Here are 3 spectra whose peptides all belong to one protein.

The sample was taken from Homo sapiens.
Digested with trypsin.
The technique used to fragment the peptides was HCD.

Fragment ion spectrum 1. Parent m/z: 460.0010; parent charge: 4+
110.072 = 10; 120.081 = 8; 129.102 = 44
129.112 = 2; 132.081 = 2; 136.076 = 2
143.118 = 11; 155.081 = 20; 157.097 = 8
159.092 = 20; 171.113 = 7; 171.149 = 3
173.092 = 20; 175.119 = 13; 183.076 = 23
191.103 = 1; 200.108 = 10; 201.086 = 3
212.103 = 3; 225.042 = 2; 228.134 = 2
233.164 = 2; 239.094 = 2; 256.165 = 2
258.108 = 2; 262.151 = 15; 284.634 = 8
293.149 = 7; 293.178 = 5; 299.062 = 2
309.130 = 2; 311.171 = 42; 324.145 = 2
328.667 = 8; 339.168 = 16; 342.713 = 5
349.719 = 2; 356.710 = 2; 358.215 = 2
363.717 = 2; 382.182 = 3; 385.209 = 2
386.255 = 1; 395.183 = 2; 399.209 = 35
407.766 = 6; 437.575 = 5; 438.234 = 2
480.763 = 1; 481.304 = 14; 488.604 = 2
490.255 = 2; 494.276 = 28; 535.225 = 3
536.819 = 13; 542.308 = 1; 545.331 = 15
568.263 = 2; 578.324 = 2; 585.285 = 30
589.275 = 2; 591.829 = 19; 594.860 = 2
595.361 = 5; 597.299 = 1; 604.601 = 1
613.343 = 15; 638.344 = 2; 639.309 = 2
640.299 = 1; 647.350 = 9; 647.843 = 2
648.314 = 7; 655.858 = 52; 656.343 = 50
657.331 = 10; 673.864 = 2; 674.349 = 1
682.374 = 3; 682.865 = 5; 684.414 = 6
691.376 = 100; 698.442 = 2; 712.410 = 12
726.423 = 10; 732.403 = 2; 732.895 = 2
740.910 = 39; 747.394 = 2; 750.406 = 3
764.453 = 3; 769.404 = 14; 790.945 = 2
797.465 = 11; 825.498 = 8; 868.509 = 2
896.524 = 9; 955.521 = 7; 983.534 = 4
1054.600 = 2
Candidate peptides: {"EAGVVAQARSVLAWHSR": "99%"}
Fragment assignments:
- y1, 175.12
- y2, 262.15
- y3, 399.21
- y3(2+), 200.11
- y4, 585.29
- y4(2+), 293.15
- y5(2+), 328.67
- y6, 769.40
- y6(2+), 385.21
- y8, 955.52
- y10(2+), 591.83
- y11(2+), 655.86
- y11(3+), 437.58
- y12(2+), 691.38
- y13(2+), 740.91
- y13(3+), 494.28
- b2, 201.09
- b3, 258.11
- y3-NH3, 382.18
- y3-H2O(2+), 191.10
- y4-NH3, 568.26
- y4-NH3(2+), 284.63
- y11-NH3(2+), 647.35
- y12-H2O(2+), 682.37
- y12-NH3(2+), 682.87
- y13-NH3(2+), 732.40
- b2-H2O, 183.08
- b4-H2O, 339.17
- b5-H2O, 438.23
- a2, 173.09
- int. GV-CO, 129.10
- int. VA-CO, 143.12
- int. GV, 157.10
- int. VA, 171.11
- int. AGV, 228.13
- int. GVV, 256.17
- int. WH, 324.15
- int. AWH, 395.18
- Imm-H, 110.07
- Imm-W, 159.09

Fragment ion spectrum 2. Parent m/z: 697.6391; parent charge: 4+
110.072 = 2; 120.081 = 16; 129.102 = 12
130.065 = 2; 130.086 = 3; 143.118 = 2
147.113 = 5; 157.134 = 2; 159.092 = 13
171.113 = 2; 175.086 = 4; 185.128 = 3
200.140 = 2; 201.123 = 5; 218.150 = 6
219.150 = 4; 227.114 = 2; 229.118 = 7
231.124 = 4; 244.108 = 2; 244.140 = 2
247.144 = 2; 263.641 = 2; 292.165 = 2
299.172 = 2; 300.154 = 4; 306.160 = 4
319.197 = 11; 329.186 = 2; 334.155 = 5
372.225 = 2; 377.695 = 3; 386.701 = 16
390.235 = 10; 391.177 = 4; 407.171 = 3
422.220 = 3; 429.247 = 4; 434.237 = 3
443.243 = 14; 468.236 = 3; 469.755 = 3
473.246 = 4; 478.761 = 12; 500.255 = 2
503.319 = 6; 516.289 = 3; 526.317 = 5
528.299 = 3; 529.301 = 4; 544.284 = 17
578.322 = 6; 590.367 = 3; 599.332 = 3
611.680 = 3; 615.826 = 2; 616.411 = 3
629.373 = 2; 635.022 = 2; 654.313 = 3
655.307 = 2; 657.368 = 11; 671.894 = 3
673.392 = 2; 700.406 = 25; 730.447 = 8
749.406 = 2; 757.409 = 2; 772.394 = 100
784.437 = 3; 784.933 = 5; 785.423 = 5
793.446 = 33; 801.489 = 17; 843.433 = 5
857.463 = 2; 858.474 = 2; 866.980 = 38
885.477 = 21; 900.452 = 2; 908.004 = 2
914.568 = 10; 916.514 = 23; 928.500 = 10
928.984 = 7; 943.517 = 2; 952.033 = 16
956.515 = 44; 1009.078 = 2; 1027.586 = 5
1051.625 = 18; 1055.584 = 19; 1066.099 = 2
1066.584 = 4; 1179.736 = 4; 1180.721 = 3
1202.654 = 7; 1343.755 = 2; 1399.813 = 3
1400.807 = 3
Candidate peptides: {"SRQTALDIAVFWGYKHIANLLATAK": "99%"}
Fragment assignments:
- y1, 147.11
- y2, 218.15
- y3, 319.20
- y4, 390.24
- y5, 503.32
- y7, 730.45
- y8, 801.49
- y9, 914.57
- y10, 1051.63
- y10(2+), 526.32
- y11(2+), 590.37
- y12(2+), 671.89
- y13, 1399.81
- y13(2+), 700.41
- y14(2+), 793.45
- y14(3+), 529.30
- y15(2+), 866.98
- y15(3+), 578.32
- y16(2+), 916.51
- y17(2+), 952.03
- y17(3+), 635.02
- b2, 244.14
- b4, 473.25
- b5, 544.28
- b6, 657.37
- b6(2+), 329.19
- b7, 772.39
- b7(2+), 386.70
- b8, 885.48
- b8(2+), 443.24
- b9, 956.52
- b9(2+), 478.76
- b10, 1055.58
- b10(2+), 528.30
- b11, 1202.65
- b23(3+), 857.46
- y1-H2O, 129.10
- y1-NH3, 130.09
- y2-H2O, 200.14
- y2-NH3, 201.12
- y4-H2O, 372.23
- y14-H2O(2+), 784.44
- y14-NH3(2+), 784.93
- y15-NH3(2+), 858.47
- y16-NH3(2+), 908.00
- y17-NH3(2+), 943.52
- b2-NH3, 227.11
- b5-H2O(2+), 263.64
- b7-H2O(2+), 377.70
- b8-H2O(2+), 434.24
- b9-H2O(2+), 469.76
- b16-NH3(2+), 928.98
- a5, 516.29
- a6, 629.37
- a10, 1027.59
- int. AV-CO, 143.12
- int. AL-CO, 157.13
- int. AV, 171.11
- int. AL, 185.13
- int. VF-CO, 219.15
- int. LD, 229.12
- int. WG, 244.11
- int. VF, 247.14
- int. YK, 292.17
- int. IAN, 299.17
- int. ALD, 300.15
- int. FW-CO, 306.16
- int. FW, 334.16
- int. FWG, 391.18
- int. WGY, 407.17
- Imm-H, 110.07
- Imm-F, 120.08
- Imm-W, 159.09
- y13 13C, 1400.81

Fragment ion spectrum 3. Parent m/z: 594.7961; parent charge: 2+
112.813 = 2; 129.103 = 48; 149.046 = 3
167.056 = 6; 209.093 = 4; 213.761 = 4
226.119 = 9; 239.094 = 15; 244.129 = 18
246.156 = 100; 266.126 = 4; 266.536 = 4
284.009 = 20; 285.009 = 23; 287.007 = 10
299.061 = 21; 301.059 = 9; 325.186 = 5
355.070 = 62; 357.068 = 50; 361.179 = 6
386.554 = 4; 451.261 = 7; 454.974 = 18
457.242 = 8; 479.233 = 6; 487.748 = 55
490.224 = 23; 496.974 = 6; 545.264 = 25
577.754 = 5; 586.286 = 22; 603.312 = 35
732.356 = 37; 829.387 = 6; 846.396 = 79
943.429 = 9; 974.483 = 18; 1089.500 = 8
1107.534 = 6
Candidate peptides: {"VDKNEIEDAR": "99%"}
Fragment assignments:
- y2, 246.16
- y3, 361.18
- y4, 490.22
- y5, 603.31
- y6, 732.36
- y7, 846.40
- y8, 974.48
- y8(2+), 487.75
- y9, 1089.50
- y9(2+), 545.26
- b4, 457.24
- b5, 586.29
- b8, 943.43
- y8-NH3(2+), 479.23
- b3-H2O, 325.19
- int. DK, 244.13

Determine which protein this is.
NAD-capped RNA hydrolase NUDT12 (NUDT12, Q9BQG2).

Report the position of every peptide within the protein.
SRQTALDIAVFWGYKHIANLLATAK (78-102), EAGVVAQARSVLAWHSR (264-280), VDKNEIEDAR (411-420).

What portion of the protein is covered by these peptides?
11% (52 of 462 residues).